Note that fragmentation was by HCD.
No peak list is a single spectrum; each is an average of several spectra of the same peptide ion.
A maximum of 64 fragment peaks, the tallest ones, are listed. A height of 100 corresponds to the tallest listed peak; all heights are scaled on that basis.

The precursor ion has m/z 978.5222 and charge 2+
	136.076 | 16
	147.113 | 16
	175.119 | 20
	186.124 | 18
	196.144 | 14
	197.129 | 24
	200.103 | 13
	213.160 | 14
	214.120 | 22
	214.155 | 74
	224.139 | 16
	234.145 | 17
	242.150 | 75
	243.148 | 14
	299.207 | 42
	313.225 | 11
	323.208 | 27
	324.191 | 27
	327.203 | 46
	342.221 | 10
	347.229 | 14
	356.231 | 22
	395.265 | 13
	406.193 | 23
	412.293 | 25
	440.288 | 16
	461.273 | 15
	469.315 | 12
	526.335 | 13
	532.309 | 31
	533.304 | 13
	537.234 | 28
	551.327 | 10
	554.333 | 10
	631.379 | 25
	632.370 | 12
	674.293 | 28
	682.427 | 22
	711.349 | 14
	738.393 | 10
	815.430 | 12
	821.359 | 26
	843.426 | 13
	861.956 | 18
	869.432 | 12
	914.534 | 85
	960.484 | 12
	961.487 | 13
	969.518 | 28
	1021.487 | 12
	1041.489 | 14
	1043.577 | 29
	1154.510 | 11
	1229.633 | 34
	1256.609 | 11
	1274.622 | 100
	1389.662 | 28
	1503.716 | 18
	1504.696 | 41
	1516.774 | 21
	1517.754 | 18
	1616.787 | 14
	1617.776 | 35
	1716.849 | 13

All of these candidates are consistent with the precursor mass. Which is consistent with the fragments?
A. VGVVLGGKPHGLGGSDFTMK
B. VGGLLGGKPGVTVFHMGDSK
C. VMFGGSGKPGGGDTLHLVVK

Option B, VGGLLGGKPGVTVFHMGDSK. Matched ions (b and y): 1 for A, 16 for B and 1 for C.

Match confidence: almost certain, 99%
Explained peaks: 147.113 y1; 234.145 y2; 406.193 y4; 537.234 y5; 674.293 y6; 821.359 y7; 1021.487 y9; 1274.622 y12; 1516.774 y15; 815.430 y16++; 214.120 b3; 327.203 b4; 440.288 b5; 554.333 b7; 682.427 b8; 861.956 b18++; 1256.609 y12-H2O; 186.124 a3; 299.207 a4; 412.293 a5; 526.335 a7; 969.518 precursor-H2O++; 243.148 internal-GGK; 356.231 internal-LGGK; 1517.754 y15 isotope